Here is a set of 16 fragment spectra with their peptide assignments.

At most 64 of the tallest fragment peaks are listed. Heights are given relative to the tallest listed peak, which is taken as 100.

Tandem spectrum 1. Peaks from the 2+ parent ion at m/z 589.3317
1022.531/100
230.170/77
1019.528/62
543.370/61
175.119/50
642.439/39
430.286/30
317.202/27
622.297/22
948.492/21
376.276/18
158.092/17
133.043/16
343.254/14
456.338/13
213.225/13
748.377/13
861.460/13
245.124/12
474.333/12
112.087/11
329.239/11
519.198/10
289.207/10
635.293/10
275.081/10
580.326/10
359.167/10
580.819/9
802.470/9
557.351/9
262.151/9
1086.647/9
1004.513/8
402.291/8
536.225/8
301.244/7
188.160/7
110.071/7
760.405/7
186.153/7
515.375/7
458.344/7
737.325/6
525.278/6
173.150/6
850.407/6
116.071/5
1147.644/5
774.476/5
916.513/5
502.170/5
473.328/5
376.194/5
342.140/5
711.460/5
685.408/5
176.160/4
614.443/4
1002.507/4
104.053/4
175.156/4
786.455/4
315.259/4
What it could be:
* [TMT6plex]-SLLVC[Carbamidomethyl]NSR (99%)
Molecular formula: C46[13C]4H89N14[15N]O15S
Precursor mass error: +0.1 ppm
Explained intensity: 52%
Residues whose order the peaks leave open: none
Peaks accounted for: R-NH3 immonium (112.087), C(cam) immonium (133.043), y1-NH3 (158.092), y1 (175.119), tag ion (230.170), y2-NH3 (245.124), y2 (262.151), a1 (289.207), b1 (317.202), y3-NH3 (359.167), y3 (376.194), a2 (402.291), b2 (430.286), a3 (515.375), y4-NH3 (519.198), y4 (536.225), b3 (543.370), prec-H2O^2+ (580.326), prec-NH3^2+ (580.819), a4 (614.443), y5 (635.293), b4 (642.439), y6 (748.377), a5 (774.476), b5 (802.470), y7 (861.460), b6 (916.513)

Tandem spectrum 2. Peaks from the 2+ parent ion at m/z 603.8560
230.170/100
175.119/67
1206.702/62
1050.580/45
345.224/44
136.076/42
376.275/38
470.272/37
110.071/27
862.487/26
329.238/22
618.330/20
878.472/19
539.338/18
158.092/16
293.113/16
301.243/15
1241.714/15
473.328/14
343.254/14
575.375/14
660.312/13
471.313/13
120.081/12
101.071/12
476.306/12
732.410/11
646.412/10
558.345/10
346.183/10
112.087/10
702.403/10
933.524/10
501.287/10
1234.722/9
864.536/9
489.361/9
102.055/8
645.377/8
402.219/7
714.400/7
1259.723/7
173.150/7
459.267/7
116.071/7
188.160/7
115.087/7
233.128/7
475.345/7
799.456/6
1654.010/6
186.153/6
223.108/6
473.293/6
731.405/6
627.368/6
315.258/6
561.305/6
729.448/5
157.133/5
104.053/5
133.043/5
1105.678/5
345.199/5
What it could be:
* [TMT6plex]-VFVATDAVR (99%)
Molecular formula: C52[13C]4H92N13[15N]O15
Precursor mass error: +0.3 ppm
Explained intensity: 45%
Residues whose order the peaks leave open: T5-D6
Peaks accounted for: R-NH3 immonium (112.087), F immonium (120.081), y1-NH3 (158.092), y1 (175.119), tag ion (230.170), a1 (301.243), b1 (329.238), y3 (345.224), b2 (476.306), b3 (575.375), b4 (646.412), b5-H2O (729.448), y7 (731.405), b6 (862.487), y8 (878.472), b7 (933.524), prec (1206.702)

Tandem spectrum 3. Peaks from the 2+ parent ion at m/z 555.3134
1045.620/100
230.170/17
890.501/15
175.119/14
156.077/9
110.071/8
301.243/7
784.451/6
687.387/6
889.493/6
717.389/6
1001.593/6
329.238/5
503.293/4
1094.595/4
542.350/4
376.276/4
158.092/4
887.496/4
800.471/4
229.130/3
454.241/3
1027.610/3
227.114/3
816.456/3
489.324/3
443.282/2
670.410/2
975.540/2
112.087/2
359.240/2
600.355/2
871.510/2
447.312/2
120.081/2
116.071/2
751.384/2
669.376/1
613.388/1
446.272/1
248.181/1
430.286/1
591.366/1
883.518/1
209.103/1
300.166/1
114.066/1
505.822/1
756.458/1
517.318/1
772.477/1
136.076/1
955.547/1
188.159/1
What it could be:
* [TMT6plex]-VTSM[Oxidation]SLAR (90%)
Molecular formula: C43[13C]4H85N12[15N]O15S
Precursor mass error: +0.8 ppm
Explained intensity: 28%
Residues whose order the peaks leave open: L6-A7
Peaks accounted for: R-NH3 immonium (112.087), y1-NH3 (158.092), y1 (175.119), y2-NH3 (229.130), tag ion (230.170), a1 (301.243), b1 (329.238), y3 (359.240), b2 (430.286), y4 (446.272), a3 (489.324), b3 (517.318), b4-CH4SO (600.355), b5-CH4SO (687.387), y7-CH4SO (717.389), b5 (751.384), b6-CH4SO (800.471), b7-CH4SO (871.510)

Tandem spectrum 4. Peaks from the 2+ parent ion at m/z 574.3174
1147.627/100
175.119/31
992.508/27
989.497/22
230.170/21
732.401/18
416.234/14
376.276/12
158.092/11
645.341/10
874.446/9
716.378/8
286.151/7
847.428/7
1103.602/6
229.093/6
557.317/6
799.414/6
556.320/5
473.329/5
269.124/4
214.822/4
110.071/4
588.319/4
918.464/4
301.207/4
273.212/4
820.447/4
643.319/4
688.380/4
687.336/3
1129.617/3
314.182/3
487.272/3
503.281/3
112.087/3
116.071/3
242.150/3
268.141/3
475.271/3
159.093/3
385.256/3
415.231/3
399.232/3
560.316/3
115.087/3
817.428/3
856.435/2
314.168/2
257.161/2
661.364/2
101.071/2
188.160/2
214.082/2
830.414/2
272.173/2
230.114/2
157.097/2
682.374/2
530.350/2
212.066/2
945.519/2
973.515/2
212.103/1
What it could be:
* [TMT6plex]-ADATGATGVR (99%)
Molecular formula: C44[13C]4H83N14[15N]O17
Precursor mass error: +0.6 ppm
Explained intensity: 62%
Residues whose order the peaks leave open: none
Peaks accounted for: R-NH3 immonium (112.087), y1-NH3 (158.092), y1 (175.119), int(ATG-H2O) (212.103), int(ATG) (230.114), tag ion (230.170), y2-NH3 (257.161), a1 (273.212), b1 (301.207), y3-NH3 (314.182), y4-NH3 (415.231), b2 (416.234), b3 (487.272), y6 (560.316), b4 (588.319), b5 (645.341), y7 (661.364), a6 (688.380), b6 (716.378), y8 (732.401), b7-H2O (799.414), b7 (817.428), y9 (847.428), b8-H2O (856.435), b8 (874.446), a9 (945.519), b9 (973.515), prec (1147.627)

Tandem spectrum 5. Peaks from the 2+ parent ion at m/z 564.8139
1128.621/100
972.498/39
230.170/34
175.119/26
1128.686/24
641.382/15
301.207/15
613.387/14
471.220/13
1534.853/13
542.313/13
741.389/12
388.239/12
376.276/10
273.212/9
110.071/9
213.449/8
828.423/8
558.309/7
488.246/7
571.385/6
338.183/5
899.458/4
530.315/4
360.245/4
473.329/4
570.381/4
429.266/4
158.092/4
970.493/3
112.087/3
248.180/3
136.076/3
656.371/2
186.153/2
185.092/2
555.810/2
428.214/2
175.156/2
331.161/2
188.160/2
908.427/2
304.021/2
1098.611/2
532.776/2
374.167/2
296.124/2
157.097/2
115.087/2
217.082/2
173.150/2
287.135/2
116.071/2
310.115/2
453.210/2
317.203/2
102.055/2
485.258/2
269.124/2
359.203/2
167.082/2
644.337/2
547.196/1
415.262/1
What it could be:
* [TMT6plex]-ASPGVPSER (99%)
Molecular formula: C45[13C]4H82N13[15N]O16
Precursor mass error: -0.5 ppm
Explained intensity: 60%
Residues whose order the peaks leave open: P6-E8
Peaks accounted for: E immonium (102.055), R-NH3 immonium (112.087), y1-NH3 (158.092), y1 (175.119), tag ion (230.170), a1 (273.212), y2-NH3 (287.135), b1 (301.207), a2 (360.245), y3-NH3 (374.167), b2 (388.239), y4-NH3 (471.220), y4 (488.246), b4 (542.313), prec-H2O^2+ (555.810), a5 (613.387), b5 (641.382), y6 (644.337), y7 (741.389), y8 (828.423), prec (1128.621)

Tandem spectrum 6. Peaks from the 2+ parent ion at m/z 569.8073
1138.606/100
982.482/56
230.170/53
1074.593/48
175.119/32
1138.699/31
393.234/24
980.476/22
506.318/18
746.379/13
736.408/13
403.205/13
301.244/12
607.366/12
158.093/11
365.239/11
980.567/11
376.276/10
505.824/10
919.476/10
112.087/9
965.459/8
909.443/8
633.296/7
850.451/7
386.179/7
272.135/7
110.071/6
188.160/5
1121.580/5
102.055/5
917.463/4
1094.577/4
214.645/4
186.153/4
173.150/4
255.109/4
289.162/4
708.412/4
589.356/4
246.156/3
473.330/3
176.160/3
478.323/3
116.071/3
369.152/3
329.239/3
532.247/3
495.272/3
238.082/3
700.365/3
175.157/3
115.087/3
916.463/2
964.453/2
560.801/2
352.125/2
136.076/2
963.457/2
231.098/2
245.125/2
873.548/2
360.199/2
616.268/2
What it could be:
* [TMT6plex]-YITENNR (99%)
Molecular formula: C46[13C]4H80N13[15N]O16
Precursor mass error: +1.7 ppm
Explained intensity: 54%
Residues whose order the peaks leave open: none
Peaks accounted for: E immonium (102.055), R-NH3 immonium (112.087), Y immonium (136.076), y1-NH3 (158.093), y1 (175.119), tag ion (230.170), y2-NH3 (272.135), y2 (289.162), a1 (365.239), y3-NH3 (386.179), b1 (393.234), y3 (403.205), a2 (478.323), b2 (506.318), y4 (532.247), prec-H2O^2+ (560.801), b3-H2O (589.356), b3 (607.366), y5-NH3 (616.268), y5 (633.296), a4 (708.412), b4 (736.408), y6 (746.379), b5 (850.451), prec (1138.606)

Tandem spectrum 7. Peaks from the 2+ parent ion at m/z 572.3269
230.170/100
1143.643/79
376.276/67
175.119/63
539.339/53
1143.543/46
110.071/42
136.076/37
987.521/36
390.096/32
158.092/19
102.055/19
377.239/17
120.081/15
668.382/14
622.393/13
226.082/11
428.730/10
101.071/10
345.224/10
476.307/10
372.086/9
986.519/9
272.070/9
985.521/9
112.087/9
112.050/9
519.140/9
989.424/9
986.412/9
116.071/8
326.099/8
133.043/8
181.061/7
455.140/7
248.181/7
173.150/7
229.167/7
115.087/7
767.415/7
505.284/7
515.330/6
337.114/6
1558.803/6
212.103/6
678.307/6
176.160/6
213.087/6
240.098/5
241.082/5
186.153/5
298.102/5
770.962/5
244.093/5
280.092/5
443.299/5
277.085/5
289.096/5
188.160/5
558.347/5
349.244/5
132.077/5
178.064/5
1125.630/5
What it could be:
* [TMT6plex]-FVHGEGLR (95%)
Molecular formula: C49[13C]4H83N14[15N]O13
Precursor mass error: -0.6 ppm
Explained intensity: 43%
Residues whose order the peaks leave open: H3-E5
Peaks accounted for: E immonium (102.055), H immonium (110.071), R-NH3 immonium (112.087), F immonium (120.081), y1-NH3 (158.092), y1 (175.119), int(GEG-H2O) (226.082), tag ion (230.170), int(GEG) (244.093), y3 (345.224), a1 (349.244), b1 (377.239), b6^2+ (428.730), b2 (476.307), y7 (767.415), prec (1143.643)

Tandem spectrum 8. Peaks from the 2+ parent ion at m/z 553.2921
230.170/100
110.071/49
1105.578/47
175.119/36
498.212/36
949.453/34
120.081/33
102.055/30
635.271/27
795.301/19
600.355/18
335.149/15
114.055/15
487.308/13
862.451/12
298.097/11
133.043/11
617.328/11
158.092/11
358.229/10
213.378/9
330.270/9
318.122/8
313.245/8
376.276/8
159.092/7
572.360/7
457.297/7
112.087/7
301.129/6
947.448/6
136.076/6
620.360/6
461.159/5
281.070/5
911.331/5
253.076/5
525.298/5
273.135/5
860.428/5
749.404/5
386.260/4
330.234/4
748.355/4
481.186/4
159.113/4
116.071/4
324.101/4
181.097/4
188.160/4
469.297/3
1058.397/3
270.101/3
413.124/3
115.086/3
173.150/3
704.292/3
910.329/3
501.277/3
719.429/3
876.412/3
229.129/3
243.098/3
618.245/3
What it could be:
* [TMT6plex]-QVC[Carbamidomethyl]WGAR (90%)
Molecular formula: C45[13C]4H77N14[15N]O12S
Precursor mass error: -0.4 ppm
Explained intensity: 35%
Residues whose order the peaks leave open: W4-G5
Peaks accounted for: R-NH3 immonium (112.087), C(cam) immonium (133.043), y1-NH3 (158.092), W immonium (159.092), y1 (175.119), y2-NH3 (229.129), tag ion (230.170), a1 (330.234), b1 (358.229), b2 (457.297), b3 (617.328), y6 (748.355), b5 (860.428), prec (1105.578)

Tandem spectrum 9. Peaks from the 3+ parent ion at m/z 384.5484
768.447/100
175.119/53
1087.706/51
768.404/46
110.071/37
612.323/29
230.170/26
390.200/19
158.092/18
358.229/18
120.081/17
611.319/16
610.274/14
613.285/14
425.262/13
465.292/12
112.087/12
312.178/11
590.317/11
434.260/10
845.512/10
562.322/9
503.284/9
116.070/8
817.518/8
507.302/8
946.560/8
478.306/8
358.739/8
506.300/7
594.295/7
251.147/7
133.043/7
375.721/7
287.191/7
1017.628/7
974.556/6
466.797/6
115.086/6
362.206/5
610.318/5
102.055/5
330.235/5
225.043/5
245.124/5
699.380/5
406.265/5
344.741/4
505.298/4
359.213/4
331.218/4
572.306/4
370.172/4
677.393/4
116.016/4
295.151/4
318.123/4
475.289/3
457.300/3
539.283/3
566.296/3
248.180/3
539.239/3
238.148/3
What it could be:
* [TMT6plex]-C[Carbamidomethyl]ISHLHR (99%)
Molecular formula: C46[13C]4H83N16[15N]O12S
Precursor mass error: +0.1 ppm
Explained intensity: 31%
Residues whose order the peaks leave open: none
Peaks accounted for: H immonium (110.071), R-NH3 immonium (112.087), C(cam) immonium (133.043), y1-NH3 (158.092), y1 (175.119), tag ion (230.170), y2-NH3 (295.151), y2 (312.178), a1 (362.206), b1 (390.200), y3 (425.262), a2 (475.289), b2 (503.284), y4 (562.322), b3-H2O (572.306), b3 (590.317)

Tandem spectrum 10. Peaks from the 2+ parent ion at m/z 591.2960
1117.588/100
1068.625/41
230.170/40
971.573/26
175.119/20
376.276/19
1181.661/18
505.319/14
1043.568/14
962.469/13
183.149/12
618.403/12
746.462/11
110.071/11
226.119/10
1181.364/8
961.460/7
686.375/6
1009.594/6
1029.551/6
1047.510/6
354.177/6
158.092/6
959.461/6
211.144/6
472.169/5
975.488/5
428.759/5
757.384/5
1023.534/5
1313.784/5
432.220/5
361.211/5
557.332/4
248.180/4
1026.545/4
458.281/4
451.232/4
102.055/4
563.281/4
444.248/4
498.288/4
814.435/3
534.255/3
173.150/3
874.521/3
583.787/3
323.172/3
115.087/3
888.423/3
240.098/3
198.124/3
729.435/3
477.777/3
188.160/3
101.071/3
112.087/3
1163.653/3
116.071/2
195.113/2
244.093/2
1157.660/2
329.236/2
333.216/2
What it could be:
* [TMT6plex]-MM[Oxidation]LEQER (85%)
* something unlisted (15%)
Molecular formula: C45[13C]4H85N12[15N]O16S2
Precursor mass error: -0.7 ppm
Explained intensity: 19%
Residues whose order the peaks leave open: M2-E4, Q5-E6
Peaks accounted for: Q immonium (101.071), E immonium (102.055), R-NH3 immonium (112.087), y1-NH3 (158.092), y1 (175.119), tag ion (230.170), a1 (333.216), b1 (361.211), y3 (432.220), b2-CH4SO (444.248), b3-CH4SO (557.332), b4-CH4SO (686.375), y6-CH4SO (757.384), b5-CH4SO (814.435)

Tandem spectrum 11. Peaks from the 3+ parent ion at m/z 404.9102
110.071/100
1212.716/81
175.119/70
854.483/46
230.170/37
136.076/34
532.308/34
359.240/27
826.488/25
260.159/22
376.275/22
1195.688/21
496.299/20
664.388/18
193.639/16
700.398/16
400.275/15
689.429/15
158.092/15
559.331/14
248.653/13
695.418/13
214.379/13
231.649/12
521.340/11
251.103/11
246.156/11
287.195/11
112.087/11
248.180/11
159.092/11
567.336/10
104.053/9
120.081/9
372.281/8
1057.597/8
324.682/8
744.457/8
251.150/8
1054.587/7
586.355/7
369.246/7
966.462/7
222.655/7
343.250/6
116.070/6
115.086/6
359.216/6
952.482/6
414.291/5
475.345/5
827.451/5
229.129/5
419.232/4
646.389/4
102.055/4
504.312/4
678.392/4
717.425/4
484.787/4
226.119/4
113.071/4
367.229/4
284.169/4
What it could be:
* [TMT6plex]-RYPAHLAR (99%)
Molecular formula: C52[13C]4H90N17[15N]O12
Precursor mass error: -0.2 ppm
Explained intensity: 67%
Residues whose order the peaks leave open: none
Peaks accounted for: H immonium (110.071), R-NH3 immonium (112.087), Y immonium (136.076), y1-NH3 (158.092), y1 (175.119), b1^2+ (193.639), y2-NH3 (229.129), tag ion (230.170), y2 (246.156), y4^2+ (248.653), int(HL) (251.150), y5^2+ (284.169), b4^2+ (359.216), y3 (359.240), b5-NH3^2+ (419.232), y4 (496.299), a2 (521.340), b2-NH3 (532.308), y5 (567.336), b3 (646.389), y6 (664.388), a4 (689.429), b4-NH3 (700.398), b4 (717.425), a5 (826.488), y7 (827.451), b5 (854.483), prec (1212.716)

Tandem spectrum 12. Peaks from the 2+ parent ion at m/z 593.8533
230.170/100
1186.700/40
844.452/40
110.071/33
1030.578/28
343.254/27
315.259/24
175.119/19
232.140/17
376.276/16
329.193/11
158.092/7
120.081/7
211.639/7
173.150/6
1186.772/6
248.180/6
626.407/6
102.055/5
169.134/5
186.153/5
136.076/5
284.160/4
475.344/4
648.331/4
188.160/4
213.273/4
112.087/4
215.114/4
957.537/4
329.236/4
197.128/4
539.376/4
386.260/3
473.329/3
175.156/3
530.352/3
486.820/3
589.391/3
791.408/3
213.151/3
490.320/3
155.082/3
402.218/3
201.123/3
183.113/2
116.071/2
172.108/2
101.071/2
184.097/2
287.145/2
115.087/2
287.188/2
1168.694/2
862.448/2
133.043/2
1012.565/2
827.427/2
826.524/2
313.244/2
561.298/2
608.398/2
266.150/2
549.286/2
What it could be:
* [TMT6plex]-LPVSLSEGR (99%)
Molecular formula: C49[13C]4H92N13[15N]O16
Precursor mass error: +0.0 ppm
Explained intensity: 58%
Residues whose order the peaks leave open: P2-V3, L5-S6
Peaks accounted for: E immonium (102.055), R-NH3 immonium (112.087), y1-NH3 (158.092), y1 (175.119), y2-NH3 (215.114), tag ion (230.170), y2 (232.140), int(PVS-H2O) (266.150), int(PVS) (284.160), a1 (315.259), b1 (343.254), b3 (539.376), y5 (561.298), b4-H2O (608.398), b4 (626.407), y6 (648.331), b6 (826.524), y8-NH3 (827.427), y8 (844.452), prec (1186.700)

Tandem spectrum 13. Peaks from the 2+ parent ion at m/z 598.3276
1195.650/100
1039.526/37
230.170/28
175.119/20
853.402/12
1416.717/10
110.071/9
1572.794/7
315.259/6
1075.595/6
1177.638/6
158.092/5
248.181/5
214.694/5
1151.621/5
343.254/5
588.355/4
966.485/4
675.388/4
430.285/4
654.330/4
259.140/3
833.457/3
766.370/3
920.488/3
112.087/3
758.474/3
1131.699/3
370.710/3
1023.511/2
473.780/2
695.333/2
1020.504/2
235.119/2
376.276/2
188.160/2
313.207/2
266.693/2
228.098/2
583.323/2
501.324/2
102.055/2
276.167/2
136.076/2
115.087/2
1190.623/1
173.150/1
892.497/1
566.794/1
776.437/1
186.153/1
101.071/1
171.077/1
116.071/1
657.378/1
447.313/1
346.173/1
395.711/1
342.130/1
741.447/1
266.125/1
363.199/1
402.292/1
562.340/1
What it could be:
* [TMT6plex]-LSASSTGSTR (99%)
Molecular formula: C45[13C]4H87N14[15N]O19
Precursor mass error: -0.1 ppm
Explained intensity: 60%
Residues whose order the peaks leave open: none
Peaks accounted for: R-NH3 immonium (112.087), y1-NH3 (158.092), y1 (175.119), tag ion (230.170), y2-NH3 (259.140), y2 (276.167), a1 (315.259), b1 (343.254), y3-NH3 (346.173), y3 (363.199), a2 (402.292), b2 (430.285), b3 (501.324), b4 (588.355), b5-H2O (657.378), b5 (675.388), y7 (695.333), y8 (766.370), b6 (776.437), b7 (833.457), y9 (853.402), a8 (892.497), b8 (920.488), prec (1195.650)

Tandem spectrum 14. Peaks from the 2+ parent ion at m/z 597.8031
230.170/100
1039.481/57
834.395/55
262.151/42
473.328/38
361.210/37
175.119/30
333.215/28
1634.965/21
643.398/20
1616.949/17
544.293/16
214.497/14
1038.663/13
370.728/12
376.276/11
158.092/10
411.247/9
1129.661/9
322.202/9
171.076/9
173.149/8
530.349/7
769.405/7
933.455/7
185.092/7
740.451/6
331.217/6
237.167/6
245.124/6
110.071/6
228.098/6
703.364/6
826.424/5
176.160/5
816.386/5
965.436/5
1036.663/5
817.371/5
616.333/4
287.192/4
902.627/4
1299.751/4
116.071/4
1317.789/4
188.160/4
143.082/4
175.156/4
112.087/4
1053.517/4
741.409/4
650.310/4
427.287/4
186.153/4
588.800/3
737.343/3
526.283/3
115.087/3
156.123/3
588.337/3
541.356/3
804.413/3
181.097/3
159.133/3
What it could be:
* [TMT6plex]-MPSASTESR (99%)
Molecular formula: C45[13C]4H84N13[15N]O18S
Precursor mass error: +0.3 ppm
Explained intensity: 47%
Residues whose order the peaks leave open: none
Peaks accounted for: R-NH3 immonium (112.087), y1-NH3 (158.092), y1 (175.119), tag ion (230.170), y2-NH3 (245.124), y2 (262.151), a1 (333.215), b1 (361.210), a4 (588.337), prec-H2O^2+ (588.800), b4 (616.333), y6 (650.310), b5 (703.364), y7 (737.343), b6 (804.413), y8-H2O (816.386), y8-NH3 (817.371), y8 (834.395), b7 (933.455)

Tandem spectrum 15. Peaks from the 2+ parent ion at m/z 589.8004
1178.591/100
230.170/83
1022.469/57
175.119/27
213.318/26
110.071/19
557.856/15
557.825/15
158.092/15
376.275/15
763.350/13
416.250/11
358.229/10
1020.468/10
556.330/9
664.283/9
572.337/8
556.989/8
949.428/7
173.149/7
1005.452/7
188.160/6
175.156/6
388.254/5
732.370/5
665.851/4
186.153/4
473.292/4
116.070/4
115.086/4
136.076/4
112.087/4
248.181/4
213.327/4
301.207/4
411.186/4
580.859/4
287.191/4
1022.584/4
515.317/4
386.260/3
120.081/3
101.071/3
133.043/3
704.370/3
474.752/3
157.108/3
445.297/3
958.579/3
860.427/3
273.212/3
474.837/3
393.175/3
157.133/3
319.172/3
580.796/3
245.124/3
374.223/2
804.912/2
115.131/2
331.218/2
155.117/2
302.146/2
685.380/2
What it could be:
* [TMT6plex]-WVGC[Carbamidomethyl]QGSR (98%)
Molecular formula: C47[13C]4H80N15[15N]O14S
Precursor mass error: -0.2 ppm
Explained intensity: 50%
Residues whose order the peaks leave open: G6-S7
Peaks accounted for: Q immonium (101.071), R-NH3 immonium (112.087), C(cam) immonium (133.043), y1-H2O (157.108), y1-NH3 (158.092), y1 (175.119), tag ion (230.170), y2-NH3 (245.124), y3-NH3 (302.146), y3 (319.172), a1 (388.254), b1 (416.250), b2 (515.317), b3 (572.337), prec-H2O^2+ (580.796), y6 (664.283), a4 (704.370), b4 (732.370), y7 (763.350), b5 (860.427), prec (1178.591)

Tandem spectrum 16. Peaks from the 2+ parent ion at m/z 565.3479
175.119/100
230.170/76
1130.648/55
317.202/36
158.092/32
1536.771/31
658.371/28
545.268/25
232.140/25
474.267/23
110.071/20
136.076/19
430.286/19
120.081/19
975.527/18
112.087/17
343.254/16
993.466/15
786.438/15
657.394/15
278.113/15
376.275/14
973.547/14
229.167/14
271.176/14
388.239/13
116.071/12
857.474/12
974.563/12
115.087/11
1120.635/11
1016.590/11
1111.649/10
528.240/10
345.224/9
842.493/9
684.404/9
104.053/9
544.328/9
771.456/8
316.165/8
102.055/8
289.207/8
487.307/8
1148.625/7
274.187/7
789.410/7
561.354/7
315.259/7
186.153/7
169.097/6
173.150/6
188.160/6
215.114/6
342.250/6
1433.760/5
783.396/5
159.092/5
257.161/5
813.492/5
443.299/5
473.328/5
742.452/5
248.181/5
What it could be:
* [TMT6plex]-SAVGNLALR (99%)
Molecular formula: C46[13C]4H89N14[15N]O14
Precursor mass error: -0.5 ppm
Explained intensity: 37%
Residues whose order the peaks leave open: none
Peaks accounted for: R-NH3 immonium (112.087), y1-NH3 (158.092), y1 (175.119), tag ion (230.170), y2-NH3 (271.176), a1 (289.207), b1 (317.202), b2 (388.239), b3 (487.307), b4 (544.328), b5 (658.371), y7 (742.452), b6 (771.456), y8 (813.492), b7 (842.493)

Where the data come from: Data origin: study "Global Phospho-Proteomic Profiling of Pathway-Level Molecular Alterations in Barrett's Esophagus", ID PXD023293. The sample was prepared from Homo sapiens. The enzyme used for digestion was trypsin. The data come from Q Exactive HF-X. Peaks come from MaxQuant's processed lists, in which most multiply charged fragments are given as 1+.